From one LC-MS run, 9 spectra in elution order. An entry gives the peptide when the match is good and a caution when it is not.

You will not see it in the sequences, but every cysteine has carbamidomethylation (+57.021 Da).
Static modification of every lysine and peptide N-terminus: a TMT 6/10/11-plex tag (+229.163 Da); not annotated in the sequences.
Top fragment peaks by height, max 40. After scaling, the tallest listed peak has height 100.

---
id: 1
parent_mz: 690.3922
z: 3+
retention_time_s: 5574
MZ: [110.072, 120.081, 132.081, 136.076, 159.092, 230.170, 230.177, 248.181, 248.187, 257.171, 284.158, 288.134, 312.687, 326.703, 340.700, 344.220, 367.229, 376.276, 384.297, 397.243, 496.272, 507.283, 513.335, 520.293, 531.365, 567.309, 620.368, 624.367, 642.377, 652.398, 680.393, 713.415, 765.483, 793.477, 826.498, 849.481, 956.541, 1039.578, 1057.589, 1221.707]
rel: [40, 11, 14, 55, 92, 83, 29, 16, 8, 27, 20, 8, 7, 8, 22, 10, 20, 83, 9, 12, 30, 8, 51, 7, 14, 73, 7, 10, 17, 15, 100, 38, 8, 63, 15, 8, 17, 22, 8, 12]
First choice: HEALLYTWLAEHK [99%]
Precursor mass error: +1.8 ppm
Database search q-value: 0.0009
From protein: Cytoplasmic dynein 1 heavy chain 1 (DYNC1H1, Q14204)
Organism: Homo sapiens
Fragment ions: {"Imm-H": 110.072, "Imm-Y": 136.076, "Imm-W": 159.092, "whole tag": 230.170, "y2(2+)": 257.171, "b3(2+)": 284.158, "internal TW": 288.134, "y3-H2O(2+)": 312.687, "b4(2+)": 340.700, "b1": 367.229, "y1": 376.276, "b5(2+)": 397.243, "b2": 496.272, "y2": 513.335, "b7-H2O(2+)": 520.293, "b3": 567.309, "y3-H2O": 624.367, "y3": 642.377, "a4": 652.398, "b4": 680.393, "y4": 713.415, "a5": 765.483, "b5": 793.477, "y5": 826.498, "b6": 956.541, "b7-H2O": 1039.578, "b7": 1057.589}

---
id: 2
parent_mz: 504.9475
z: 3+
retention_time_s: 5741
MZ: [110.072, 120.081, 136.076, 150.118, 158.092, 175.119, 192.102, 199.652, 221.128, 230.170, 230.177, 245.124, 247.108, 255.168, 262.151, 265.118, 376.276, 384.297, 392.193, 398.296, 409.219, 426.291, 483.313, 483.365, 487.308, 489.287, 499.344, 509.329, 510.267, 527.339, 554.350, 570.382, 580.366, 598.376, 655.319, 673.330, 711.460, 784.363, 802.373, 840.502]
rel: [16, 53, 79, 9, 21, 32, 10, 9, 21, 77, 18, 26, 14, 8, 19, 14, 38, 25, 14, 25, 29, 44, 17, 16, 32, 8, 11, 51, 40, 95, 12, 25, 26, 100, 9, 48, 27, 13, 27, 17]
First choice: PVTALEYTFSR [99%]
Precursor mass error: +1.3 ppm
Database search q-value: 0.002
From protein: Sodium/potassium-transporting ATPase subunit beta-3 (ATP1B3, P54709)
Organism: Homo sapiens
Fragment ions: {"Imm-F": 120.081, "Imm-Y": 136.076, "y1-NH3": 158.092, "y1": 175.119, "whole tag": 230.170, "y2-NH3": 245.124, "internal YT-H2O": 247.108, "y2": 262.151, "internal YT": 265.118, "y3-NH3": 392.193, "a2": 398.296, "y3": 409.219, "b2": 426.291, "a3": 499.344, "b3-H2O": 509.329, "y4": 510.267, "b3": 527.339, "a4": 570.382, "b4-H2O": 580.366, "b4": 598.376, "y5-H2O": 655.319, "y5": 673.330, "b5": 711.460, "y6-H2O": 784.363, "y6": 802.373, "b6": 840.502}

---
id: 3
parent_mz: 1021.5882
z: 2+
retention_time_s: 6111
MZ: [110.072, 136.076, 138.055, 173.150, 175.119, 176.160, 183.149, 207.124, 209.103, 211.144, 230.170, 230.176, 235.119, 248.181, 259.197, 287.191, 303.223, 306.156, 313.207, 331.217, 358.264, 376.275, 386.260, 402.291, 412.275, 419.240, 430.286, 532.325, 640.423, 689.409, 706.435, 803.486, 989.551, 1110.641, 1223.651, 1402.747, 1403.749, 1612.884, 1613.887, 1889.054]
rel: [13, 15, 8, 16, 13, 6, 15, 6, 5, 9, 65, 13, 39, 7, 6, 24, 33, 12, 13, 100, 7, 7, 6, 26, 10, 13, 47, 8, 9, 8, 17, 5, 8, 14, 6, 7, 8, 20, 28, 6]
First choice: TVPIYEGYALPHAILR [99%]
Precursor mass error: +2.7 ppm
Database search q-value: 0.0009
Fragment ions: {"Imm-H": 110.072, "Imm-Y": 136.076, "y1": 175.119, "internal PI-CO": 183.149, "internal PH-CO": 207.124, "internal HA": 209.103, "internal PI": 211.144, "whole tag": 230.170, "internal PH": 235.119, "a1": 303.223, "internal PHA": 306.156, "b1": 331.217, "a2": 402.291, "b2-H2O": 412.275, "internal ALPH": 419.240, "b2": 430.286, "internal PHAIL": 532.325, "b4": 640.423, "y6-NH3": 689.409, "y6": 706.435, "b5": 803.486, "b7": 989.551, "y10": 1110.641, "b9": 1223.651, "y12": 1402.747, "y12+i": 1403.749, "y14": 1612.884, "y14+i": 1613.887}

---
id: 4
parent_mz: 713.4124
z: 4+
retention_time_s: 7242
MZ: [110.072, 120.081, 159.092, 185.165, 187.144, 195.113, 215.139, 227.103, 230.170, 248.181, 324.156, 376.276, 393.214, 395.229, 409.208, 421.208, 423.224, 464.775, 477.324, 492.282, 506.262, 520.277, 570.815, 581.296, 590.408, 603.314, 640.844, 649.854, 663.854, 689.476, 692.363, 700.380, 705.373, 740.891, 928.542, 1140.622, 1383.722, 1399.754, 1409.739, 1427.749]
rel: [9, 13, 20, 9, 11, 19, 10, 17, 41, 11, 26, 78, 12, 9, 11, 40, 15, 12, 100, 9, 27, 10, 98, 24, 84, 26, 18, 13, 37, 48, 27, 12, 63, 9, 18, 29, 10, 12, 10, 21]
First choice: VREVSQPDWTPPPEVTLVLTK selected as M+1 [90%]
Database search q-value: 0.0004
From protein: Protein disulfide-isomerase A4 (PDIA4, P13667)
Organism: Homo sapiens
Fragment ions: {"Imm-W": 159.092, "internal TL-CO": 187.144, "internal PP": 195.113, "internal TL": 215.139, "internal PE": 227.103, "whole tag": 230.170, "internal PPE": 324.156, "y1": 376.276, "internal TPPP": 393.214, "internal PPPE": 421.208, "internal PPEV": 423.224, "b6(2+)": 464.775, "y2": 477.324, "internal PPPEV": 520.277, "b8(2+)": 570.815, "y3": 590.408, "b9(2+)": 663.854, "y4": 689.476, "b10-H2O(2+)": 705.373, "b6": 928.542, "b8": 1140.622, "a10": 1399.754, "b10-H2O": 1409.739, "b10": 1427.749}

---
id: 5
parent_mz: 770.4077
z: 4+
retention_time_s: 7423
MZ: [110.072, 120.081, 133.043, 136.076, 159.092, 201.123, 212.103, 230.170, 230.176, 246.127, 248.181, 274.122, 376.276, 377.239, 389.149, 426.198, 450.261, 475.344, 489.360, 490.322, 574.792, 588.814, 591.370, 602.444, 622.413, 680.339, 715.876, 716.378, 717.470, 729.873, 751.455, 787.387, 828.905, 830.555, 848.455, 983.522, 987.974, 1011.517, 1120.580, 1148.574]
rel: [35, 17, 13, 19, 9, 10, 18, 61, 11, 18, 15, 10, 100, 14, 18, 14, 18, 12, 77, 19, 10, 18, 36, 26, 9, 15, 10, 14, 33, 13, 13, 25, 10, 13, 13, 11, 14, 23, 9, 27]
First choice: FLTPCYHPNVDTQGNICLDILK selected as M+2 [95%]
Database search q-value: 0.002
From protein: Ubiquitin-conjugating enzyme E2 C (UBE2C, O00762)
Organism: Homo sapiens
Fragment ions: {"Imm-H": 110.072, "Imm-F": 120.081, "Imm-C(cam)": 133.043, "Imm-Y": 136.076, "internal PN": 212.103, "whole tag": 230.170, "internal IC-CO": 246.127, "internal IC": 274.122, "y1": 376.276, "b1": 377.239, "internal CLD": 389.149, "internal PNVD": 426.198, "y2": 489.360, "b2": 490.322, "b7(2+)": 574.792, "b3": 591.370, "y3": 602.444, "b9(2+)": 680.339, "y4": 717.470, "b10(2+)": 729.873, "b11(2+)": 787.387, "b12-H2O(2+)": 828.905, "y5": 830.555, "b5": 848.455, "a6": 983.522, "b6": 1011.517, "a7": 1120.580, "b7": 1148.574}

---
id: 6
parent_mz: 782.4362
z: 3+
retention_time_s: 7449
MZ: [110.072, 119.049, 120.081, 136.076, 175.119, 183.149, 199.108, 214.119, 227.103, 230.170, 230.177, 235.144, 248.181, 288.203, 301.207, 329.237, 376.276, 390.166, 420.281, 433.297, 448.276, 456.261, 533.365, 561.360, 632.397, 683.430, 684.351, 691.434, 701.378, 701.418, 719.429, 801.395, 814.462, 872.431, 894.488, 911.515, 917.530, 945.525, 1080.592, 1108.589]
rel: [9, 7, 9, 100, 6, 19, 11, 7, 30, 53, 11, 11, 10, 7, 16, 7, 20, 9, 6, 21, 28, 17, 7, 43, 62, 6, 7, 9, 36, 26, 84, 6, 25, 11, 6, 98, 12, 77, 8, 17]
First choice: AFLASPEYVNLPIN(-nh3)GNGK [35%]; alternatively AFLASPEYVNLPINGN(-nh3)GK [35%]
Fragment ions, assuming the first: {"Imm-F": 120.081, "Imm-Y": 136.076, "internal PE-CO": 199.108, "internal VN": 214.119, "internal PE": 227.103, "whole tag": 230.170, "b1": 301.207, "y1": 376.276, "internal PEY": 390.166, "a2": 420.281, "y2": 433.297, "b2": 448.276, "y7(2+)": 456.261, "a3": 533.365, "b3": 561.360, "b4": 632.397, "y5-NH3": 684.351, "a5": 691.434, "y5": 701.378, "b5-H2O": 701.418, "b5": 719.429, "y6": 814.462, "y7-NH3": 894.488, "y7": 911.515, "a7": 917.530, "b7": 945.525, "a8": 1080.592, "b8": 1108.589}

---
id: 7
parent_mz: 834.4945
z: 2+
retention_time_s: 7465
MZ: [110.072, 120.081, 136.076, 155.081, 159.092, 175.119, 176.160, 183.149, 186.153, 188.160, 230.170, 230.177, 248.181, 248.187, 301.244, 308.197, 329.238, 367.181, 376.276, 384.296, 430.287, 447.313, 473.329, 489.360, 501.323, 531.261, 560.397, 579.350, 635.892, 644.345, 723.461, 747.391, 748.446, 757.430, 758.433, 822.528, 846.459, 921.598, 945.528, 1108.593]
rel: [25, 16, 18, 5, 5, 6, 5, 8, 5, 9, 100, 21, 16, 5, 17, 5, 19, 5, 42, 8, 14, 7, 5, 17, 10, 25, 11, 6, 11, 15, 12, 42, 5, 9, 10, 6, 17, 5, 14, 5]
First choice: VTAMDVVYALK [99%]
Precursor mass error: +0.7 ppm
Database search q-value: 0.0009
From protein: Histone H4 (H4C1, P62805)
Organism: Homo sapiens
Fragment ions: {"Imm-Y": 136.076, "whole tag": 230.170, "a1": 301.244, "b1": 329.238, "y1": 376.276, "b2": 430.287, "a3": 473.329, "y2": 489.360, "b3": 501.323, "y3": 560.397, "y4": 723.461, "b5": 747.391, "y5": 822.528, "b6": 846.459, "y6": 921.598, "b7": 945.528, "b8": 1108.593}

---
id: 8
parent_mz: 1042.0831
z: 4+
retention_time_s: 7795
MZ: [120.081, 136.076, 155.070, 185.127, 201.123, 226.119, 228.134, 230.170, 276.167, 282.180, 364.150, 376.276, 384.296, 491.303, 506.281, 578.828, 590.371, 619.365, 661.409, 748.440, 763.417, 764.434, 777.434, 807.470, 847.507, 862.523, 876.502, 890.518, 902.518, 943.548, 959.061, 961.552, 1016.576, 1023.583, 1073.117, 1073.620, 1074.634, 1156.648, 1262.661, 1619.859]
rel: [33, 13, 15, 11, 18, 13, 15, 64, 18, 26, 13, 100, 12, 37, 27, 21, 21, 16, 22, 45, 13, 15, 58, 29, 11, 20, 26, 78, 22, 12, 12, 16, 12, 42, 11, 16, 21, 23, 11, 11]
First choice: FELTGIPPAPR(me)GVPQIEVTFDIDANGILNVSAVDK [35%]
Fragment ions: {"Imm-F": 120.081, "internal VT": 201.123, "internal PQ": 226.119, "internal LN": 228.134, "whole tag": 230.170, "internal TFD": 364.150, "y1": 376.276, "y2": 491.303, "b2": 506.281, "y3": 590.371, "b3": 619.365, "y4": 661.409, "y5": 748.440, "b5": 777.434, "y6": 847.507, "a6": 862.523, "b6": 890.518, "b15(2+)": 902.518, "y7-H2O": 943.548, "b16(2+)": 959.061, "y7": 961.552, "b17(2+)": 1023.583, "b18(2+)": 1073.117, "b18(2+)+i": 1073.620, "y8": 1074.634}

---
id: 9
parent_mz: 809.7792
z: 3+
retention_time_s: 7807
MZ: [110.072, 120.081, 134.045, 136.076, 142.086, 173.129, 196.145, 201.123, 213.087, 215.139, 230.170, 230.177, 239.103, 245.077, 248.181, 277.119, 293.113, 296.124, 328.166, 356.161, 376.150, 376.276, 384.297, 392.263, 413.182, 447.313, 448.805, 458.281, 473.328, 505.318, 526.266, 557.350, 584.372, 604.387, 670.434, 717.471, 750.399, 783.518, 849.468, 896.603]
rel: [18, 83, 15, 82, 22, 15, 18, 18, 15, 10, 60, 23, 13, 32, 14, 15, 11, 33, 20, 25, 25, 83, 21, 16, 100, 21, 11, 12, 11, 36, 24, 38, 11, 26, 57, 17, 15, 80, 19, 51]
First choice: DLVILLYETALLSSGFSLED [85%]
Precursor mass error: +5.0 ppm
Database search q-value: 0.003
From protein: Heat shock protein HSP 90-alpha (HSP90AA1, P07900)
Organism: Homo sapiens
Fragment ions: {"Imm-F": 120.081, "y1": 134.045, "Imm-Y": 136.076, "whole tag": 230.170, "y2-H2O": 245.077, "b2": 458.281, "b3": 557.350, "b4": 670.434, "b5": 783.518, "b6": 896.603}

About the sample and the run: Organism: Homo sapiens. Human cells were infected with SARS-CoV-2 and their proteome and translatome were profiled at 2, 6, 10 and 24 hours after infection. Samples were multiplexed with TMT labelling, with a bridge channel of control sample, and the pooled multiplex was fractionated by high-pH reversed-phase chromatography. The sample: run type: fraction series; material: cells; fraction: 6. Proteins were proteolysed with trypsin. Fragmentation was carried out by HCD, with Q Exactive HF as the instrument.